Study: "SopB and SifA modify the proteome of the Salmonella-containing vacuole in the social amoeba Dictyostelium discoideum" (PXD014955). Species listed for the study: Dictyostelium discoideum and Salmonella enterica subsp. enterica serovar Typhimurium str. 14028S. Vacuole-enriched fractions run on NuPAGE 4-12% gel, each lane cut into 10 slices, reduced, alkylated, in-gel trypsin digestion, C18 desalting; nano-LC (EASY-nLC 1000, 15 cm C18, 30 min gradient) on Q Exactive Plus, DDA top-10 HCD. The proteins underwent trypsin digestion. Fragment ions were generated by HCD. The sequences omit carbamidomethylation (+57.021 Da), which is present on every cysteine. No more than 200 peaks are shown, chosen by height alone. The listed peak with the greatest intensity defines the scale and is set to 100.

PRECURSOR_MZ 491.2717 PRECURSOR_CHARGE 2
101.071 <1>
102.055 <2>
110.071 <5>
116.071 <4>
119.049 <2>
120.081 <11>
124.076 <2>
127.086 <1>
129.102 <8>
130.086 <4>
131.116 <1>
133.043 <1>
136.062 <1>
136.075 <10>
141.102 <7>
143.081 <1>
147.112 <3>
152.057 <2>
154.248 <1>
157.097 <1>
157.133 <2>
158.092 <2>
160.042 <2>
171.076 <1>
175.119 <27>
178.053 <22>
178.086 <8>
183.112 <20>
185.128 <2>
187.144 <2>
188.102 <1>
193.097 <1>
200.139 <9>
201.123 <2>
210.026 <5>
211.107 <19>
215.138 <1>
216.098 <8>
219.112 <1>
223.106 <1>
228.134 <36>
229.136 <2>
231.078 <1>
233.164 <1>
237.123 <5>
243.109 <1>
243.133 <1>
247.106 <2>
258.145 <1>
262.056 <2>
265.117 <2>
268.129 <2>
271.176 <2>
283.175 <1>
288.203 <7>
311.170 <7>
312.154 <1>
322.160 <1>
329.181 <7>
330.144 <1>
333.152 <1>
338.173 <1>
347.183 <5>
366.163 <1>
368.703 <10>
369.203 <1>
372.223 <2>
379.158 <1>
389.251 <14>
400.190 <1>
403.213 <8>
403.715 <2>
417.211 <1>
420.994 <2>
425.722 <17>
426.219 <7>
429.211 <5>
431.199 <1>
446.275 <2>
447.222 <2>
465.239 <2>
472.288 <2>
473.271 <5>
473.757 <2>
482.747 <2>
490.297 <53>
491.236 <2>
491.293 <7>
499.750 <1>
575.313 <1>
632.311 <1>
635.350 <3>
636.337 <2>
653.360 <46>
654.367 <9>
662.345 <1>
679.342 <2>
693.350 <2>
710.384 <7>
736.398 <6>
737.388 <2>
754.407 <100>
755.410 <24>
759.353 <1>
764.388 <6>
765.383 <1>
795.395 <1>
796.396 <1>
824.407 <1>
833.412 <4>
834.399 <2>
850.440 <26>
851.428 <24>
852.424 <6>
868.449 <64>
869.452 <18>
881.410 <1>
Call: INTYTTIR - 0.99
Monoisotopic mass: 980.5291 Da | Explained intensity: 66% | Bonds covered: 6 of 7 | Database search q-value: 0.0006 | Measured neutral mass: 980.529 Da
Peaks accounted for:
136.075,imm. Y
158.092,y1-17
175.119,y1
187.144,internal-TI-28
188.102,internal-NT-28
200.139,a2
211.107,b2-17
215.138,internal-TI
216.098,internal-NT
228.134,b2
229.136,b2 isotope
237.123,internal-TY-28
247.106,internal-TY-18
265.117,internal-TY
271.176,y2-17
288.203,y2
311.170,b3-18
312.154,b3-17
329.181,b3
366.163,internal-TYT
368.703,y6-18^2
369.203,y6-18^2 isotope
372.223,y3-17
379.158,internal-NTY
389.251,y3
425.722,y7-18^2
426.219,y7-17^2
472.288,y4-18
473.271,y4-17
635.350,y5-18
636.337,y5-17
653.360,y5
654.367,y5 isotope
736.398,y6-18
737.388,y6-17
754.407,y6
755.410,y6 isotope
850.440,y7-18
851.428,y7-17
852.424,y7-17 isotope
868.449,y7
869.452,y7 isotope